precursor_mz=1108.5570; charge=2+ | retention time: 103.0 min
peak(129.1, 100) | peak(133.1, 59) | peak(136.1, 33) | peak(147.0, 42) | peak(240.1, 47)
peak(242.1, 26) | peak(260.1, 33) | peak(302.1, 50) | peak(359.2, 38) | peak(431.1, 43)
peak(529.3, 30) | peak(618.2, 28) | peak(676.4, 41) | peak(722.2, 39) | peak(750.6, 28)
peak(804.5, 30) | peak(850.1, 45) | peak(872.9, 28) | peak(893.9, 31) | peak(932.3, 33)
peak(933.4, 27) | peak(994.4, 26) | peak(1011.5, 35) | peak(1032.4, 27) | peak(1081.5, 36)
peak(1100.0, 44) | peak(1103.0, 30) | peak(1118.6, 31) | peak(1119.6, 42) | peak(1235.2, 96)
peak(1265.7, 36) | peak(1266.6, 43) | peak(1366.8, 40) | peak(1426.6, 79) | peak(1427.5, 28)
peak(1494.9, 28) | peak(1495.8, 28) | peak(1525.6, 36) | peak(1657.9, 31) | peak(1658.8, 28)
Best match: DDAEKYQTFWQQFGLVLK - 99%
PTMs: none
Theoretical neutral mass: 2215.0950 Da
Precursor error: +2.0 ppm
Observed mass: 2215.099 Da
Residues the ladder does not order: D1-A3
Annotation: 129.1: y1-H2O | 136.1: immonium Y | 147.0: y1 | 242.1: y2-H2O | 260.1: y2 | 302.1: b3 | 359.2: y3 | 431.1: b4 | 529.3: y5 | 676.4: y6 | 722.2: b6 | 804.5: y7 | 872.9: b14(2+) | 893.9: y14(2+) | 932.3: y8 | 1081.5: b9-NH3 | 1100.0: p-H2O(2+) | 1118.6: y9 | 1265.7: y10 | 1366.8: y11 | 1494.9: y12 | 1495.8: y12+i | 1657.9: y13 | 1658.8: y13+i

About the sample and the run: Proteins were digested with trypsin. Acquisition: HCD on Orbitrap Fusion. Fragments were measured at unit resolution, so match them within 0.5 m/z.